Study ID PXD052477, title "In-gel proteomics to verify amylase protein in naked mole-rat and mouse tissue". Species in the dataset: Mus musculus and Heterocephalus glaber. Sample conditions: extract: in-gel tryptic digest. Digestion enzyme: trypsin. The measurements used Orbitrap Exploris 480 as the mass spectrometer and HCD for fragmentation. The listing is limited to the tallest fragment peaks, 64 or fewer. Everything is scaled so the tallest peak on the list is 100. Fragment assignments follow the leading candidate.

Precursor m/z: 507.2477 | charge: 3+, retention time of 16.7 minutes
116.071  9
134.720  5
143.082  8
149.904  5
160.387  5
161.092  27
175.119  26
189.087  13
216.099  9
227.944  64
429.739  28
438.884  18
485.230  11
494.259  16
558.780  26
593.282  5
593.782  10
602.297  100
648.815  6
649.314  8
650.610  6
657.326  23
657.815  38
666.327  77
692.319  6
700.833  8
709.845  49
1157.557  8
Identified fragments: y1 +R at 175.119, y6^2 at 429.739, y7^2 +E at 494.259, y8^2 +E at 558.780, y9^2 +S at 602.297, y10^2 +Q at 666.327, y11^2 +S at 709.845, b2 +TS at 189.087, y3-NH3 at 485.230, y9-NH3^2 at 593.782, y10-H2O^2 at 657.326, y10-NH3^2 at 657.815, y11-H2O^2 at 700.833, a2 at 161.092, int. SQ at 216.099
Peptide matches: {"TSQSEETRVW(kyn)HR": "85%", "another sequence or form": "15%"}
Modifications: oxidation to kynurenine on W10; Theoretical neutral mass: 1518.7175 Da; Error: +2.5 ppm; Matched intensity: 75%; Cleavages seen: 7 of 11; Measured neutral mass: 1518.721 Da; Residues whose order the peaks leave open: T7-H11